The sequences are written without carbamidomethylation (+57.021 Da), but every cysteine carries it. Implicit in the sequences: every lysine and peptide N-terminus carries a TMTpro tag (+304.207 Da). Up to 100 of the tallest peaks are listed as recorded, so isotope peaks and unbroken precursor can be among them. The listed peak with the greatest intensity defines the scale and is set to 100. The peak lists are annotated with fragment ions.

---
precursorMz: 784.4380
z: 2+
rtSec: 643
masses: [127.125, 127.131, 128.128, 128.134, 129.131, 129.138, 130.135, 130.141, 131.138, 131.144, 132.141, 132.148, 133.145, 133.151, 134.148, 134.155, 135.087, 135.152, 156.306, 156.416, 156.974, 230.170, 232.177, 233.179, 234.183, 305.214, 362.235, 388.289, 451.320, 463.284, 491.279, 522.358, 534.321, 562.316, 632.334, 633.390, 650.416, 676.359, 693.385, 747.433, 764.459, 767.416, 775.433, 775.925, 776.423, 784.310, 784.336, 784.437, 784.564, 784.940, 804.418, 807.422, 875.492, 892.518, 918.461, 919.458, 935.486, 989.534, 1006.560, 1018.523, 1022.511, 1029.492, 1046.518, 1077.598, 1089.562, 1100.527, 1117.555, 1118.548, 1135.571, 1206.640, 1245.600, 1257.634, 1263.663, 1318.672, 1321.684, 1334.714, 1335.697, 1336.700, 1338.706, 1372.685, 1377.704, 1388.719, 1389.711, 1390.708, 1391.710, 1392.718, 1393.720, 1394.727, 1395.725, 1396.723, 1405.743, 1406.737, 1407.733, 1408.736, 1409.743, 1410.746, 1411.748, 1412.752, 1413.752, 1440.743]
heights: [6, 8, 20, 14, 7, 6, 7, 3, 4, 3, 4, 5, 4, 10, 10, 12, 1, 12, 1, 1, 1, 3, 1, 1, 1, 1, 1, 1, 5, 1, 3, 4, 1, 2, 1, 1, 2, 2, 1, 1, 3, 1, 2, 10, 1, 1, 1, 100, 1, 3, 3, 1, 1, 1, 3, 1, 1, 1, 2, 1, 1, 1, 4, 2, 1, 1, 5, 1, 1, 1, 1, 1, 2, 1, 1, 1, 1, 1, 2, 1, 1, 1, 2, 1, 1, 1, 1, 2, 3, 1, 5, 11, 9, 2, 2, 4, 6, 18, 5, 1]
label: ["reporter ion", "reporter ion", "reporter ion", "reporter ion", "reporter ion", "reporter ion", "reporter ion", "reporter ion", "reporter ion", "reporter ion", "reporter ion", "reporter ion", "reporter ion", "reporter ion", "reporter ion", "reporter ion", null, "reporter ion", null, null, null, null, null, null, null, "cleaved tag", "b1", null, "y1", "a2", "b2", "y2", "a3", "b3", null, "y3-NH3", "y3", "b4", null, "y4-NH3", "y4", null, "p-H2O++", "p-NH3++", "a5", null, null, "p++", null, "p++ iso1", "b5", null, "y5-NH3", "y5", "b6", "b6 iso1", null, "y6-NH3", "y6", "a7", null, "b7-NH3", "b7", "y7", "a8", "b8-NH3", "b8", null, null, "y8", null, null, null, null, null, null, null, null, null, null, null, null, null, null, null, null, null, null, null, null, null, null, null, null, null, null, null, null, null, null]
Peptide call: GEANQNQAK
Confidence: firm
Calculated mass: 1566.8611 Da | Mass error: +0.2 ppm | Bonds covered: 8 of 8 | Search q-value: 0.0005 | Protein: Ribosome-binding protein 1 (Rrbp1, Q99PL5) | Protein's organism: Mus musculus

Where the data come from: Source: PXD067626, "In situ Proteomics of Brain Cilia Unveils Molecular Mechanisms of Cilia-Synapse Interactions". The material is from Mus musculus. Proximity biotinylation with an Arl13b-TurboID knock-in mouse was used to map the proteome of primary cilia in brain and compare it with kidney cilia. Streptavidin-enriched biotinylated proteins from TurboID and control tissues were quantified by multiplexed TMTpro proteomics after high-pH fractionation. Recorded for this sample: extract: streptavidin-enriched biotinylated proteins; fraction: fraction 4. The proteins had been digested by trypsin. Dissociation method: HCD.